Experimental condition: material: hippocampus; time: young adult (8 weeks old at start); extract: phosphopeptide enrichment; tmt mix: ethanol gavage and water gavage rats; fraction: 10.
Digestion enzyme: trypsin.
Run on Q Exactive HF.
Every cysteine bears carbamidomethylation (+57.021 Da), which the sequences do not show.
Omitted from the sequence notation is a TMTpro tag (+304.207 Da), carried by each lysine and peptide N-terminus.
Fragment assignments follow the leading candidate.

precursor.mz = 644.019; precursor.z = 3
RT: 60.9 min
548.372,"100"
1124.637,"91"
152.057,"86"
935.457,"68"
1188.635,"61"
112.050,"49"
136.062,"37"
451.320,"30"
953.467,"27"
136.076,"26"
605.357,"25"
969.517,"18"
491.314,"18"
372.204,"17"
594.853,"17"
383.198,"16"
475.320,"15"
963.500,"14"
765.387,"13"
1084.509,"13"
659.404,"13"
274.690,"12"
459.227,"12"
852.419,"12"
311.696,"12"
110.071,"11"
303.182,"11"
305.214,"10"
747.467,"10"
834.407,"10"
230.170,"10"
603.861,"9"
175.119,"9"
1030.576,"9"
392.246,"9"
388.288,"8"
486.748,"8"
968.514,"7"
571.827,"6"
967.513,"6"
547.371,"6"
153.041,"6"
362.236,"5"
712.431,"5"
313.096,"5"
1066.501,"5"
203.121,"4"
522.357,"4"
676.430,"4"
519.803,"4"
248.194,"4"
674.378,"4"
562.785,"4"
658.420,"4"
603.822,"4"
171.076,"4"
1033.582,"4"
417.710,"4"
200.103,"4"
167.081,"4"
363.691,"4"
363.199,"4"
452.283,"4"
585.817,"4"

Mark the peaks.
y1 +K (451.320) | y2 +P (548.372) | y2 2+ (274.690) | y3 +Q (676.430) | y4 +A (747.467) | b1 +S (392.246) | b2 +V (491.314) | b3 +N (605.357) | b4 +C (765.387) | b5 +S (852.419) | b6 +T (953.467) | b7 +M (1084.509) | y3-H2O (658.420) | y3-NH3 (659.404) | b5-H2O (834.407) | b6-H2O (935.457) | b7-H2O (1066.501) | intact tag (305.214)

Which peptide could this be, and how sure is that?
#1 SVNCSTMVAQPK (very high)

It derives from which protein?
Septin (Septin7, A2VCW8), residues 14 to 25.

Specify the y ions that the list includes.
y1, y2, y3 and y4.

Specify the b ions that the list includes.
b1, b2, b3, b4, b5, b6 and b7.